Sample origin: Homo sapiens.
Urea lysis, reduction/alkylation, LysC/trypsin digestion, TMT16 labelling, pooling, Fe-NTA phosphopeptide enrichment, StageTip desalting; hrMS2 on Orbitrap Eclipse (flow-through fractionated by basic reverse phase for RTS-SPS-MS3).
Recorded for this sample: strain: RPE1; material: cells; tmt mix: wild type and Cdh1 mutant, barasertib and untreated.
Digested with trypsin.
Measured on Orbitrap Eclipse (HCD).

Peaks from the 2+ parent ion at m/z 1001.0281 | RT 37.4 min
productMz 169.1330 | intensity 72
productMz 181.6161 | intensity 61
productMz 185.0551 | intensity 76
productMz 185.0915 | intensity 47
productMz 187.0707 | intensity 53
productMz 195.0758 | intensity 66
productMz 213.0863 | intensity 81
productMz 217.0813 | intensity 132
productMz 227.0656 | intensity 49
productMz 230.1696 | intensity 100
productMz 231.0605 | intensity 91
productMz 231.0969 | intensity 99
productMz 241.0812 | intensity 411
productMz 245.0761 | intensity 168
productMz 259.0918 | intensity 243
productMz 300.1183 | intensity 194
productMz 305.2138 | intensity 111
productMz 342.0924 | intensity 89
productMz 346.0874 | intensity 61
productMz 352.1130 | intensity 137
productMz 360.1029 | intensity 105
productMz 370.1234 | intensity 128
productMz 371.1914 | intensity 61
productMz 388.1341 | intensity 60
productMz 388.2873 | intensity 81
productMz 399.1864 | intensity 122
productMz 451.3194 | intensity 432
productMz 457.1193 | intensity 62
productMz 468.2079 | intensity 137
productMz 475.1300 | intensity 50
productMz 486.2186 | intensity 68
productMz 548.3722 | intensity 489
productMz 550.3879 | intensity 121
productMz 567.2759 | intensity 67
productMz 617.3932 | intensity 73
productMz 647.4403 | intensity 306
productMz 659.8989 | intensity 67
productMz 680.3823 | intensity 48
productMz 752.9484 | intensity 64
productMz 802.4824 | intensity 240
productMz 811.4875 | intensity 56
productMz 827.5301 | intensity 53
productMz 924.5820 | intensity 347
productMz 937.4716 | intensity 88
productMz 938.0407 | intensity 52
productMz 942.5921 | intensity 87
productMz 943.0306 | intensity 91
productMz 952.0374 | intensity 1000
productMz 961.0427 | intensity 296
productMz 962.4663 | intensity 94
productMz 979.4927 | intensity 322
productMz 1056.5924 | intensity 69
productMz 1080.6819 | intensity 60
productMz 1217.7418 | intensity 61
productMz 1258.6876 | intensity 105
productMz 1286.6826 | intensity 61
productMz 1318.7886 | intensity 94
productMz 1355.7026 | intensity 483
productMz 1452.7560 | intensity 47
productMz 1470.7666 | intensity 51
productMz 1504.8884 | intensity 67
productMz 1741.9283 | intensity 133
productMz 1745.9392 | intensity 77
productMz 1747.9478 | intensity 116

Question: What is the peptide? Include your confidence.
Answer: (+42.01)-AADVSVTHRPPLS(+79.97)PK(+304.21)
Match confidence: 99%
Alternative assignments: none found

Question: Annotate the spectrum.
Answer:
451.3194  y1
548.3722  y2
185.0915  b2
300.1183  b3
399.1864  b4
486.2186  b5
979.4927  b9
1286.6826  b12
617.3932  y3-H3PO4
827.5301  y5-H3PO4
924.5820  y6-H3PO4
1080.6819  y7-H3PO4
1217.7418  y8-H3PO4
1318.7886  y9-H3PO4
659.8989  y9-H3PO4²⁺
1504.8884  y11-H3PO4
752.9484  y11-H3PO4²⁺
802.4824  y12-H3PO4²⁺
468.2079  b5-H2O
567.2759  b6-H2O
962.4663  b9-NH3
1355.7026  b13-H3PO4
1452.7560  b14-H3PO4
371.1914  a4
1258.6876  a12
952.0374  p-H3PO4²⁺
187.0707  int AD
305.2138  cleaved tag

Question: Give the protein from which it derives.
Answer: Ribonucleoprotein PTB-binding 1 (RAVER1, Q8IY67), residues 2 to 16.

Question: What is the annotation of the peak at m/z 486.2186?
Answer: The peak at m/z 486.2186 is b5: the first 5 residues (AADVS), charge 1+.

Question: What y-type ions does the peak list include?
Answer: y1 and y2.